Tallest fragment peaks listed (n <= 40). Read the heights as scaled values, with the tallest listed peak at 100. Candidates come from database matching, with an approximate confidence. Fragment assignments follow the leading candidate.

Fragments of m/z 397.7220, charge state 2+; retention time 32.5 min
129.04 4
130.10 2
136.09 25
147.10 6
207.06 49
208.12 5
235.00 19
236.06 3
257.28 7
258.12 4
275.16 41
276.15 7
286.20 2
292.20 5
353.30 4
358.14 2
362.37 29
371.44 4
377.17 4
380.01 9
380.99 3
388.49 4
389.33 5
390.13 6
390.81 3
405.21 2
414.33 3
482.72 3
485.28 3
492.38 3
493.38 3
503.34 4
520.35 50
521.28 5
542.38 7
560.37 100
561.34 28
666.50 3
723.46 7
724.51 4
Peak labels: 147.10 y1 +K; 275.16 y2 +K; 390.13 y3 +D; 503.34 y4 +L; 560.37 y5 +G; 723.46 y6 +Y; 362.37 y6^2; 235.00 b2 +AY; 292.20 b3 +G; 405.21 b4 +L; 520.35 b5 +D; 129.04 y1-18; 257.28 y2-18; 485.28 y4-18; 542.38 y5-18; 207.06 a2; 136.09 Y immonium; 521.28 b5 isotope; 561.34 y5 isotope; 724.51 y6 isotope
Matches:
- AYGLDKK - near certain, 99%
Precursor error: -5.0 ppm
Backbone bonds with an ion: 6 of 6
Measured neutral mass: 793.429 Da
Peptide ends: one end was not made by the enzyme

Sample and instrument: Sample species: Homo sapiens. Digestion was done with trypsin. Note that the data were acquired on LTQ Orbitrap Velos with CID fragmentation. Fragment masses are of low resolution, good to about 0.5 m/z.